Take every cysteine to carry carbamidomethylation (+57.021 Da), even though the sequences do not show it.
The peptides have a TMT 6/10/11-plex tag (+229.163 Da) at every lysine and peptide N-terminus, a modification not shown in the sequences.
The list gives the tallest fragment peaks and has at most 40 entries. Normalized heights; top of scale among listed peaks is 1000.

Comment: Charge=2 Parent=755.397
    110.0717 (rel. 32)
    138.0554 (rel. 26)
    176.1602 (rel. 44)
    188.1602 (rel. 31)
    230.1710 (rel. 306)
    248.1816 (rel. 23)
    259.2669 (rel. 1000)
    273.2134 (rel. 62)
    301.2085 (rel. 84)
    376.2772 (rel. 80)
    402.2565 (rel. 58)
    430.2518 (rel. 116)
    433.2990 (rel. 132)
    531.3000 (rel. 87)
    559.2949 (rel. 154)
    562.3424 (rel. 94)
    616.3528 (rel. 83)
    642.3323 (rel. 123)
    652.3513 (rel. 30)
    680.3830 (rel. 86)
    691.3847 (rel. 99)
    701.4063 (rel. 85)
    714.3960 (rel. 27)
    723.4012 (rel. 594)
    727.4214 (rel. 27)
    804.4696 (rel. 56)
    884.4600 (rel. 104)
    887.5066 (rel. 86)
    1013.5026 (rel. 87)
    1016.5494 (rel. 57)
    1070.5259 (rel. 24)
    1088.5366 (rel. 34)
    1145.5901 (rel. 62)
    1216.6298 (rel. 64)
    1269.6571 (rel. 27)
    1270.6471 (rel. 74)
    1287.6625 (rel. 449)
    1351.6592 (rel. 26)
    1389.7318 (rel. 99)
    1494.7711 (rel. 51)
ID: AEEM(+15.99)IEEGK (0.99)
Modifications: oxidation on M4
Monoisotopic mass: 1508.7798 Da
Matched intensity: 52%
Backbone bonds with an ion: 8 of 8
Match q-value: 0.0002
Organism: Bacillus subtilis
Precursor neutral mass: 1508.779 Da
Interpreted peaks: 230.1710 is whole tag, 273.2134 is a(1), 301.2085 is b(1), 376.2772 is y(1), 402.2565 is a(2), 430.2518 is b(2), 433.2990 is y(2), 531.3000 is a(3), 559.2949 is b(3), 562.3424 is y(3), 642.3323 is b(4)-CH4SO, 691.3847 is y(4), 723.4012 is p-CH4SO++, 804.4696 is y(5), 884.4600 is b(6)-CH4SO, 887.5066 is y(6)-CH4SO, 1013.5026 is b(7)-CH4SO, 1016.5494 is y(7)-CH4SO, 1070.5259 is b(8)-CH4SO, 1145.5901 is y(8)-CH4SO

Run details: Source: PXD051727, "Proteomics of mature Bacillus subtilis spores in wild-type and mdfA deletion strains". The sample was sourced from Bacillus subtilis PY79. Experimental condition: strain: PY79; material: mature spores; extract: high pH reversed-phase peptide fraction; fraction: 1. Proteins were cut into peptides with trypsin. Instrument | Orbitrap Fusion.